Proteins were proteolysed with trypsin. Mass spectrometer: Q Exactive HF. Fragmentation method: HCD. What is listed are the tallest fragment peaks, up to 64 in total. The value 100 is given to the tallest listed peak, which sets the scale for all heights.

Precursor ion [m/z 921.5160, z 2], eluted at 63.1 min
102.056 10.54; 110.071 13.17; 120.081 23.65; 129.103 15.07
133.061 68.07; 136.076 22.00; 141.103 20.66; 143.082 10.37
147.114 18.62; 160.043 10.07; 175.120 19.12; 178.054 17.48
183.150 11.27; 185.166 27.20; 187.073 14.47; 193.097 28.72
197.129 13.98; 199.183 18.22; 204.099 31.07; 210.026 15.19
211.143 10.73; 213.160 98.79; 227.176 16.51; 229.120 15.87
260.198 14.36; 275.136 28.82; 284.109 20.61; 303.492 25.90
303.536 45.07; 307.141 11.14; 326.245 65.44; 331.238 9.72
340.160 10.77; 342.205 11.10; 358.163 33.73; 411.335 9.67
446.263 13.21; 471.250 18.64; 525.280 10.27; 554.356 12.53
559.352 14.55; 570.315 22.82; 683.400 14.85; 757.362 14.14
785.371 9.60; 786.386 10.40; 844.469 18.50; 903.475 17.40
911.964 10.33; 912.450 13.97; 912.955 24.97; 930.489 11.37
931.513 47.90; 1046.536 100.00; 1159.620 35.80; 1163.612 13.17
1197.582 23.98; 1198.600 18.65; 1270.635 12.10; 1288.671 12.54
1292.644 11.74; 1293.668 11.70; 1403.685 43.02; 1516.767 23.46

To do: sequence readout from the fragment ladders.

The precursor appears at m/z 921.5160 with charge 2+; its neutral mass is 1841.017 Da.

y series (read from the C-terminus; start 19.018, water plus a proton):
y1 147.114: +128.096 = K
y2 260.198: +113.084 = L/I
y3 331.238: +71.040 = A
y4 446.263: +115.025 = D
y5 559.352: +113.089 = L/I
y? 844.469: +285.117 = an unresolved gap
y? 931.513: +87.044 = S
y? 1046.536: +115.023 = D
y? 1159.620: +113.084 = L/I
y? 1288.671: +129.051 = E
y? 1403.685: +115.014 = D
y? 1516.767: +113.082 = L/I
Remaining mass between the last y ion and MH+: 325.26 = an unresolved gap

b-ion series, N-terminus onward, starting at 1.007 (a proton):
b2 213.160: +212.153 = a gap that fits L/I + V (order open)
b3 326.245: +113.085 = L/I
b5 554.356: +228.111 = a gap that fits D + L/I, or E + V, or M + P (order open)
b6 683.400: +129.044 = E

The steps fix [212.153 Da]LLDELDS[285.117 Da]LDALK, where a mass stands for residues that they leave open. Read L as L or I.

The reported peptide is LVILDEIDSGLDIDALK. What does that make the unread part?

- LV: calculated 212.152, observed 212.153
- GLD: calculated 285.132, observed 285.117
Whole peptide: calculated 1841.003 Da, measured 1841.017.

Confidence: very strong
Interpreted peaks: 1046.536 y10, 213.160 b2, 326.245 b3, 931.513 y9, 1403.685 y13, 1159.620 y11, 358.163 int LDE, 185.166 a2, 1516.767 y14, 147.114 y1, 844.469 y8, 199.183 int IL-CO, 227.176 int IL, 229.120 int LD, 129.103 y1-H2O, 683.400 b6, 559.352 y5, 187.073 int DA, 260.198 y2, 446.263 y4, 1288.671 y12, 554.356 b5, 1270.635 y12-H2O, 342.205 int ILD, 102.056 Imm-E, 331.238 y3